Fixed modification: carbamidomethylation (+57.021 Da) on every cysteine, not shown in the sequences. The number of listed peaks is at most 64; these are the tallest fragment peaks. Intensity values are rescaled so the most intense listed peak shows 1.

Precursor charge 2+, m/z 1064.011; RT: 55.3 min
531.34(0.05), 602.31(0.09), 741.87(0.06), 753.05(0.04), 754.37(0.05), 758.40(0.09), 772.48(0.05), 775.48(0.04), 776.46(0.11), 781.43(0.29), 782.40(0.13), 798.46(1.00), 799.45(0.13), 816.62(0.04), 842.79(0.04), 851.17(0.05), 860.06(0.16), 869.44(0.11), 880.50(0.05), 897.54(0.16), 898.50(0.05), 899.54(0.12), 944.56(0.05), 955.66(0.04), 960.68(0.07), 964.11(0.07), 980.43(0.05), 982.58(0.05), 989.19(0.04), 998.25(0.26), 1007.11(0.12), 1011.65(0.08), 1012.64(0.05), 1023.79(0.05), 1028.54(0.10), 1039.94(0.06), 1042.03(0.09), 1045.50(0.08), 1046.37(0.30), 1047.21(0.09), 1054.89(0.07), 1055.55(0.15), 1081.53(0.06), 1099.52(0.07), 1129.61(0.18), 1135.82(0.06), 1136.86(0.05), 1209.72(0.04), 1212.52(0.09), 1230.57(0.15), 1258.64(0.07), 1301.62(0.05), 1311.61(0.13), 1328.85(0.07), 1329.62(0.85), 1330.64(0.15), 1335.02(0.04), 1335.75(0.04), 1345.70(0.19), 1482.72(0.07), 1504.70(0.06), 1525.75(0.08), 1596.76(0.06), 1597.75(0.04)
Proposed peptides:
1. SLELSDHSETMVPVAGQGRN - high
Chemical formula: C87H143N27O33S | Monoisotopic mass: 2126.0062 Da | Bond coverage: 12 of 19 | Precursor neutral mass: 2126.007 Da | Specificity: one end was not made by the enzyme
Peak annotations: 531.34 y5, 602.31 y6, 741.87 y14 2+, 754.37 a7, 781.43 y8-NH3, 782.40 b7, 798.46 y8, 799.45 y8 iso1, 869.44 b8, 880.50 y9-NH3, 897.54 y9, 898.50 y9 iso1, 899.54 y17 2+, 964.11 y18 2+, 980.43 b9-H2O, 998.25 b19 2+, 1028.54 y10, 1081.53 b10-H2O, 1099.52 b10, 1129.61 y11, 1212.52 b11-H2O, 1230.57 b11, 1258.64 y12, 1301.62 a12, 1311.61 b12-H2O, 1329.62 b12, 1330.64 b12 iso1, 1345.70 y13, 1482.72 y14, 1525.75 b14, 1596.76 b15

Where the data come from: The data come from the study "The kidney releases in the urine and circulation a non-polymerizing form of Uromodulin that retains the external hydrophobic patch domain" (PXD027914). The sample was prepared from Homo sapiens. Sample details: method: Orbitrap Fusion Lumos, chymotrypsin digest, CID. Proteins were proteolysed with chymotrypsin. Fragmentation | CID. Fragment masses are of low resolution, good to about 0.5 m/z.